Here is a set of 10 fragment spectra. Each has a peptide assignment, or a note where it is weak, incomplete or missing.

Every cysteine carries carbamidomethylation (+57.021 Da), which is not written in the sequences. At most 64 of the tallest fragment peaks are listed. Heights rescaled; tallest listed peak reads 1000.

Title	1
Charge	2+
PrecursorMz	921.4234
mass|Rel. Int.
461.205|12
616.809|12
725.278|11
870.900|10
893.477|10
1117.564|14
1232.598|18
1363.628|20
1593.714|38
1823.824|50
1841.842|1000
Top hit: TFTEMDSHEEK(+86.04)VFR
Confidence: outside chance
Assignments: p (1841.842); y12 (1593.714); y10 (1363.628); y9 (1232.598); y8 (1117.564); b4-H2O (461.205); y9++ (616.809); b6 (725.278); y13++ (870.900); y6 (893.477)

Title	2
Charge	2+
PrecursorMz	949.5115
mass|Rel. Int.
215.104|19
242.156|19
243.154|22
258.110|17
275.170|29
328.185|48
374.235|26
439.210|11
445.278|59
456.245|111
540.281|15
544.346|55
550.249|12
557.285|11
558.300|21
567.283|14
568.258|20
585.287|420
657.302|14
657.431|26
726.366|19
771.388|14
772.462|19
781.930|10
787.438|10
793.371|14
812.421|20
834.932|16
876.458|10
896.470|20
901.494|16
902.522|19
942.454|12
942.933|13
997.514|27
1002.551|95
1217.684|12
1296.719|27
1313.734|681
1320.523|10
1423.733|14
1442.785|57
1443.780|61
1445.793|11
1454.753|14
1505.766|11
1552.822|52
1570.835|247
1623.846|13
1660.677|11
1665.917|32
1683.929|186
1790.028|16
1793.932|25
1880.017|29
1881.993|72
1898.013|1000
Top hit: DVLQEPK(+86.04)TEDIVAVQK
Confidence: probable
Share of listed intensity explained: 88%; Protein match: Neprilysin (Mme, Q61391); Species: Mus musculus
Assignments: p (1898.013); y11 (1313.734); b5 (585.287); y13 (1570.835); y14 (1683.929); b4 (456.245); y9 (1002.551); y12 13C (1443.780); y4 (445.278); y12 (1442.785); y5 (544.346); y13-H2O (1552.822); b3 (328.185); y14-H2O (1665.917); y2 (275.170); y11-NH3 (1296.719); b8 (997.514); y3 (374.235); y6 (657.431); b14++ (812.421); b7 (896.470); b5-NH3 (568.258); b2 (215.104); y7 (772.462); QE internal (258.110); y8 (901.494); b5-H2O (567.283); b14 (1623.846); b4-NH3 (439.210); b15++ (876.458)

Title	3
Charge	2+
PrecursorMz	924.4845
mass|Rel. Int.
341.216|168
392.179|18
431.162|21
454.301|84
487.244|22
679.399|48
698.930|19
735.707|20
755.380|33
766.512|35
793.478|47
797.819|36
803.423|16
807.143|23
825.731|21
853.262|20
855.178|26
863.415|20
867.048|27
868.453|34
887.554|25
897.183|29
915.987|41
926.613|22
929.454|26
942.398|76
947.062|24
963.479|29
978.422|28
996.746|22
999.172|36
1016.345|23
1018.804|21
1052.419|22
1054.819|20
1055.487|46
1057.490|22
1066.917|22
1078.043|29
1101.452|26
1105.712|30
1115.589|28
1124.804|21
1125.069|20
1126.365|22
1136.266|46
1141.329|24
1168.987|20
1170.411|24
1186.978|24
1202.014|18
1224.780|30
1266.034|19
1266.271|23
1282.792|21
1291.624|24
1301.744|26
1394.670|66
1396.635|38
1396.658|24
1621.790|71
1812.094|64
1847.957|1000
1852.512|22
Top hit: ILNLPELIDDCK(+86.04)YR
Confidence: uncertain
Assignments: p (1847.957); b3 (341.216); b4 (454.301); y6 (942.398); y12 (1621.790); y10 (1394.670); b7 (793.478); y7 (1055.487); p-NH3++ (915.987)

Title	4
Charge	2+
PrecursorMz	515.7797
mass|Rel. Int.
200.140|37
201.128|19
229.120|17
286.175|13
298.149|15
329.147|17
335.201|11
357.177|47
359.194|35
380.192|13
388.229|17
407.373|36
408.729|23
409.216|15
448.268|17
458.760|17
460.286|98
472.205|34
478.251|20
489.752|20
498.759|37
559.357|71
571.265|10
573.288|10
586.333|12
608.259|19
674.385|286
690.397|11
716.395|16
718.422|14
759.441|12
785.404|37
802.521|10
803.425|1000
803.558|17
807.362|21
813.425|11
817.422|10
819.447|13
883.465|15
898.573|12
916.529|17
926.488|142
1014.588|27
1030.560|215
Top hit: NLEDVK(+86.04)AR
Confidence: probable
Share of listed intensity explained: 72%; Protein match: Keratin, type I cytoskeletal 20 (Krt20, Q9D312); Species: Mus musculus
Assignments: y6 (803.425); y5 (674.385); p (1030.560); y3 (460.286); y4 (559.357); b3 (357.177); b6 (785.404); a2 (200.140); b4 (472.205); y7++ (458.760); K(+86.04)A internal (286.175)

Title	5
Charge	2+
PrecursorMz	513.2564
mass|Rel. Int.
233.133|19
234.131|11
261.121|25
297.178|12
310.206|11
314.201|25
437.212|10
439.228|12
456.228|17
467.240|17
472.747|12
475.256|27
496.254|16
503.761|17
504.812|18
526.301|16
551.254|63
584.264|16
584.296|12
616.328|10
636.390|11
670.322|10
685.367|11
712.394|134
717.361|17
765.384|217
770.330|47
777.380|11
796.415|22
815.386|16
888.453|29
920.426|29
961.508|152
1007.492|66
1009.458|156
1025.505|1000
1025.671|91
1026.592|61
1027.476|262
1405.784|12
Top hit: M(+15.99)IK(+86.04)NFDR
Confidence: uncertain
Assignments: p (1025.505); y5 (765.384); y4 (551.254); b3 (475.256); a2 (233.133); y3 (437.212)

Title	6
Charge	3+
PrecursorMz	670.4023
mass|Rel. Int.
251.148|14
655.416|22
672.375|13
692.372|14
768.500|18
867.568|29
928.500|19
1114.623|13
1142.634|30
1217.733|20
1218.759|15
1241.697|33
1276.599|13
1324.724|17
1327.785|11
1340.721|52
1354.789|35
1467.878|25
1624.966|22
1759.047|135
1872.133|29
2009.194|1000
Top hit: HIAAAVEVHK(+86.04)VLLPGLQK
Confidence: probable
Share of listed intensity explained: 90%; Protein match: Fumarate hydratase, mitochondrial (Fh, P97807); Species: Mus musculus
Assignments: p (2009.194); y16 (1759.047); b12 (1354.789); b11 (1241.697); b10 (1142.634); y8 (867.568); y17 (1872.133); b13 (1467.878); y6 (655.416); b9 (928.500); y7 (768.500); y10 (1218.759); b7 (692.372); b2 (251.148)

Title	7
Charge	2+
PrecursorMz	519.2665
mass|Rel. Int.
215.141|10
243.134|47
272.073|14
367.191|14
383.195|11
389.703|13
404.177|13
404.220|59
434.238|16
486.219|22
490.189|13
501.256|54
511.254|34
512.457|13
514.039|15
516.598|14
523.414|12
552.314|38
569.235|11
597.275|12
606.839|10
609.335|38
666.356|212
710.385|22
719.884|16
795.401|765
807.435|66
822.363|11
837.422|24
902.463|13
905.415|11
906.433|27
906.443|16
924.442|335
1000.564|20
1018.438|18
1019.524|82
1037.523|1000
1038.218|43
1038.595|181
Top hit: IEEGGYK(+86.04)R
Confidence: probable
Share of listed intensity explained: 75%; Protein match: NAD-capped RNA hydrolase NUDT12 (Nudt12, Q9DCN1); Species: Mus musculus
Assignments: p (1037.523); y6 (795.401); y7 (924.442); y5 (666.356); b2 (243.134); y3 (552.314); y4 (609.335); y7-H2O (906.433); b5 (486.219); a2 (215.141)

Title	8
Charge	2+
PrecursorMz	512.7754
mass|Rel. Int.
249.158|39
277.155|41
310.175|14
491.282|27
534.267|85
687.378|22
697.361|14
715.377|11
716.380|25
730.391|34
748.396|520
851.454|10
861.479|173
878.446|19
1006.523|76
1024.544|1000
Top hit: YIK(+86.04)SHYK
Confidence: probable
Share of listed intensity explained: 95%
Assignments: p (1024.544); y5 (748.396); y6 (861.479); y4 (534.267); b2 (277.155); a2 (249.158); y5-H2O (730.391); b3 (491.282); a5 (687.378); b6 (878.446); b5-H2O (697.361); y2 (310.175); b5 (715.377)

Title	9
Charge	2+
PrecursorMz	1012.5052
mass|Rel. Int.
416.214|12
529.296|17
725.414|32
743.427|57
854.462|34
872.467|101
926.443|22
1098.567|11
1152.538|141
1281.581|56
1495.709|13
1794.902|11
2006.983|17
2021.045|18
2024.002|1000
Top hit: TQSVLK(+86.04)EPEPTDTTTYK
Confidence: uncertain
Assignments: p (2024.002); y10 (1152.538); b7 (872.467); b6 (743.427); y11 (1281.581); b7-H2O (854.462); b6-H2O (725.414); y8 (926.443); b5 (529.296); y12 (1495.709); b4 (416.214); b9 (1098.567); y15 (1794.902)

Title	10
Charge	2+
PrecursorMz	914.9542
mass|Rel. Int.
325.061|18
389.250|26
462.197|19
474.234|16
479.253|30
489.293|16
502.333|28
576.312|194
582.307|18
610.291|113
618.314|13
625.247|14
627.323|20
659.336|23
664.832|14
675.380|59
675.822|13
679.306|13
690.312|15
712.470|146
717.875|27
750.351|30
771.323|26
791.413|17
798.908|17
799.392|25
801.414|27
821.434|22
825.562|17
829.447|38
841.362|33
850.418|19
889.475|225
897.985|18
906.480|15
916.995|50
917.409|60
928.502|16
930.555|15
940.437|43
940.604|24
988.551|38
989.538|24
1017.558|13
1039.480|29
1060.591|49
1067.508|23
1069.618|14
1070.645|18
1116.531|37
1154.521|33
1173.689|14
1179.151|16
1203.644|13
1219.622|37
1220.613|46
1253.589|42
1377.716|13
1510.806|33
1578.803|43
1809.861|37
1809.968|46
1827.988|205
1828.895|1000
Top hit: MTYK(+86.04)CAVVDVPFGGAK
Confidence: probable
Share of listed intensity explained: 57%; Protein match: Glutamate dehydrogenase 1, mitochondrial (Glud1, P26443); Species: Mus musculus
Assignments: p (1828.895); y9 (889.475); y6 (576.312); b4 (610.291); y7 (675.380); y14-H2O (1578.803); b7 (940.437); b10 (1253.589); y10 (988.551); y12 (1219.622); b6 (841.362); b9 (1154.521); y5 (479.253); b8 (1039.480); y14++ (798.908); b11++ (675.822)

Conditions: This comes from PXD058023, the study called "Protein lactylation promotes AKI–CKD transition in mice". Sample origin: Mus musculus. Digested with trypsin. Acquired on timsTOF Pro. Multiply charged fragments may be listed at their singly charged m/z, since the data were charge-deconvoluted.